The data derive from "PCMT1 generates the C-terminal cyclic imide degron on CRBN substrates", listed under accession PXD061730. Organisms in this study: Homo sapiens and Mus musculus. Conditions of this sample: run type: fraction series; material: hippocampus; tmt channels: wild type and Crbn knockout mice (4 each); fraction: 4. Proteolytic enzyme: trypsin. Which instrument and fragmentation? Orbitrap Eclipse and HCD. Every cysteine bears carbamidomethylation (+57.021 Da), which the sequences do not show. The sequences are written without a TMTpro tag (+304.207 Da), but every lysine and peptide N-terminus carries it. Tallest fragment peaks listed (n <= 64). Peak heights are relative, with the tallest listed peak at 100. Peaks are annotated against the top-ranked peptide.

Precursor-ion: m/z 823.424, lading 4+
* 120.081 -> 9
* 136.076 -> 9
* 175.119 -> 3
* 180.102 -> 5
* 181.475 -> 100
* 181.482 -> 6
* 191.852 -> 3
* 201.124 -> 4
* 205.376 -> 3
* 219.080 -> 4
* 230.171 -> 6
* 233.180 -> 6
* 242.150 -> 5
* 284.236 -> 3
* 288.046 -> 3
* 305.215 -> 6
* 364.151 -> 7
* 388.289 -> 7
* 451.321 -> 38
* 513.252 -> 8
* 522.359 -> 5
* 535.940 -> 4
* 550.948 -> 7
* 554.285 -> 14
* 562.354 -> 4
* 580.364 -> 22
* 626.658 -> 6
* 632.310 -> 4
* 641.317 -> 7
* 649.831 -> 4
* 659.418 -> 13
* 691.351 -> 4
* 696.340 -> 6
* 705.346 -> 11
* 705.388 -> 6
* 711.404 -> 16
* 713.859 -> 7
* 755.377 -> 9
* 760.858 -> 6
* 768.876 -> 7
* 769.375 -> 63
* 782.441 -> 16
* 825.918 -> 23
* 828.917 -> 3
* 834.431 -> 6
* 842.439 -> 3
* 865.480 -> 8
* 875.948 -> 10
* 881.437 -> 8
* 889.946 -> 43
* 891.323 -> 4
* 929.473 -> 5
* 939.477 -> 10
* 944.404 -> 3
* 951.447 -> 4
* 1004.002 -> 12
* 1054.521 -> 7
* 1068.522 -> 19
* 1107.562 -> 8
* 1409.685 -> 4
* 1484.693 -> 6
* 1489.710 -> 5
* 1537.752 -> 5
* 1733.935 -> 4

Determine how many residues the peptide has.
It has 23 residues.

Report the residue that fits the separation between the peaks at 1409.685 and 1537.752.
Gap of 128.067 observed, consistent with residue mass 128.059 for glutamine (Q).

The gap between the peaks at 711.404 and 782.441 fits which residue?
Gap of 71.037 observed, consistent with residue mass 71.037 for alanine (A).

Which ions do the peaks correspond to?
451.321 [y1 +K], 580.364 [y2 +E], 711.404 [y3 +M], 782.441 [y4 +A], 929.473 [y5 +M[Oxidation]], 705.388 [b3 +RED], 1107.562 [b7], 554.285 [b7(2+)], 641.317 [b9(2+) +SS], 1409.685 [b10 +Q], 705.346 [b10(2+)], 1537.752 [b11 +Q], 769.375 [b11(2+)], 825.918 [b12(2+) +L], 889.946 [b13(2+) +Q], 939.477 [b14(2+) +V], 1004.002 [b15(2+) +E], 1068.522 [b16(2+) +E], 562.354 [y2-H2O], 865.480 [y5-CH4SO], 632.310 [b9-H2O(2+)], 696.340 [b10-H2O(2+)], 760.858 [b11-NH3(2+)], 881.437 [b13-NH3(2+)], 201.124 [SL internal], 219.080 [M[Oxidation]A internal], 242.150 [QL internal], 305.215 [intact tag]

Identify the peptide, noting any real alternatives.
1. REDSLSDSSQQLQVEELLM[Oxidation]AMEK (confidence 0.99)

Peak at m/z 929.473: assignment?
The ion y5 gives the peak at m/z 929.473; it corresponds to the last 5 residues (MAMEK), charge 1+.